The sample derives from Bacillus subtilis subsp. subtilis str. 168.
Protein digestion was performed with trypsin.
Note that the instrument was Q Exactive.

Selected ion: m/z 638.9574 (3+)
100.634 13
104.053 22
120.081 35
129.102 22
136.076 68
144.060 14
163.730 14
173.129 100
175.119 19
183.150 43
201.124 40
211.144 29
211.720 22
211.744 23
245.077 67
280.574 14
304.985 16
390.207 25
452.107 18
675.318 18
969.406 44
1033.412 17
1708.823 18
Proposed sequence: SLDELNPIYMM[+15.9949]SDSGAR (prob. 65%); alternatively SLDELNPIYM[+15.9949]MSDSGAR (prob. 25%)
Source protein: DNA-directed RNA polymerase subunit beta' (rpoC, P37871)
Taxon: Bacillus subtilis
Neutral mass: 1913.850 Da
Explained peaks (first sequence):
* 173.13 = a2
* 136.08 = imm Y
* 245.08 = int. DE
* 969.41 = y9-CH4SO
* 183.15 = int. PI-CO
* 201.12 = b2
* 211.14 = int. PI
* 390.21 = y4
* 104.05 = imm M
* 175.12 = y1
* 1033.41 = y9